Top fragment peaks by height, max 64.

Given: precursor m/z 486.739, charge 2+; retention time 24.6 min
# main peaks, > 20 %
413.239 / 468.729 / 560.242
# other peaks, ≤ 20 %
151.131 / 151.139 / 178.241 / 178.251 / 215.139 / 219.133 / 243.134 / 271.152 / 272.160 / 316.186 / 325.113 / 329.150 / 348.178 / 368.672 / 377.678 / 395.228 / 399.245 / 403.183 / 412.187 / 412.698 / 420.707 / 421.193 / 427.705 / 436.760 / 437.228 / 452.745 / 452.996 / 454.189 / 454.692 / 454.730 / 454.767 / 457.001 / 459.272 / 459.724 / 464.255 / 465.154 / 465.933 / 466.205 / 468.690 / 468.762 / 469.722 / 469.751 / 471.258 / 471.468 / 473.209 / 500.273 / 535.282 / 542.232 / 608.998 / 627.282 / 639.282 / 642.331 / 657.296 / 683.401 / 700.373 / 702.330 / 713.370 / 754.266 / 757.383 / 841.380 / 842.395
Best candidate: NRDSSPPSL
Reliability: 99%
Modifications: none | Elemental formula: C39H65N13O16 | Intensity explained: 65% | Bonds covered: 6 of 8 | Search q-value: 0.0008 | Protein's organism: Homo sapiens | Precursor neutral mass: 971.463 Da
What each peak is: y2 +SL = 219.133; y3 +P = 316.186; y4 +P = 413.239; y5 +S = 500.273; y7 +DS = 702.330; b2 +NR = 271.152; b4 +DS = 473.209; b5 +S = 560.242; b6 +P = 657.296; b6(2+) = 329.150; b7(2+) +P = 377.678; b8 +S = 841.380; b8(2+) = 421.193; y4-H2O = 395.228; b5-H2O = 542.232; b6-H2O = 639.282; b7-H2O(2+) = 368.672; b8-H2O(2+) = 412.187

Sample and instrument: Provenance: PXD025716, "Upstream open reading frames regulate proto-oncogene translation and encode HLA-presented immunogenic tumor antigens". Origin (species): Homo sapiens. Experimental condition: material: CD34-enriched hematopoietic progenitor cells from mobilized blood; clinical group: benign (no hematological malignancy); extract: HLA class I peptides (W6/32 immunoaffinity); method: nano-LC-MS/MS, Orbitrap Fusion Lumos, CID, positive. Proteolytic digestion was not part of the sample preparation. Fragmentation | CID.